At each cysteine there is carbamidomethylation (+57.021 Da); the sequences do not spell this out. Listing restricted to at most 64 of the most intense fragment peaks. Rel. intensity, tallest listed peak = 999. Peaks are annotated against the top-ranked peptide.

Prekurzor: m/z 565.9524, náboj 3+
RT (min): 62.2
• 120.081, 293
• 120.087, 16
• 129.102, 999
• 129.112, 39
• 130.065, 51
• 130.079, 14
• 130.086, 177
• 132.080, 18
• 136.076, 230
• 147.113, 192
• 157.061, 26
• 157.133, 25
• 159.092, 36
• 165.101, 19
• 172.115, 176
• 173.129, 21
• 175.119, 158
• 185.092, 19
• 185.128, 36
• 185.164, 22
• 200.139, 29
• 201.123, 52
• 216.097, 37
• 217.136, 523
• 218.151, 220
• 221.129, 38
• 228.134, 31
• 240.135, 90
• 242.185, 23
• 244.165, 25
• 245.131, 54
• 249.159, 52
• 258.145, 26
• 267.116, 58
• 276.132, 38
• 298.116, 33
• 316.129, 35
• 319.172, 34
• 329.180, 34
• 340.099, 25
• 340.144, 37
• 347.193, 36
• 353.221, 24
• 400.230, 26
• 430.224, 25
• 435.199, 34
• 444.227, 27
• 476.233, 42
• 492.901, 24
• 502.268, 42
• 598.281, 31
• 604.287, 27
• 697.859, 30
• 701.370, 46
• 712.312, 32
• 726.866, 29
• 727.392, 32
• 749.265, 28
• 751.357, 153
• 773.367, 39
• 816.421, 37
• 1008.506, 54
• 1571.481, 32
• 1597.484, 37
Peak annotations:
mz,ion
120.08,immonium F
129.10,y1-H2O
130.09,y1-NH3
147.11,y1
159.09,immonium W
200.14,y2-H2O
201.12,y2-NH3
217.14,a2
218.15,y2
245.13,b2
329.18,y3-H2O
347.19,y3
444.23,int KEW
476.23,y4
502.27,b4
604.29,y5
751.36,y6
1008.51,y8
Best candidate: MLKEWEKFQEEAK
Reliability: 99%
Monoisotopic mass: 1694.8338 Da
Bond coverage: 9 of 12
Protein match: Threonine--tRNA ligase 1, cytoplasmic (TARS1, P26639)
Residues: 307-319
Organism: Homo sapiens

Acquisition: The sample material stems from Homo sapiens. Experimental condition: material: cultured cells; fraction: HILIC fraction 11. Proteins were cut into peptides with trypsin. Fragmentation: HCD.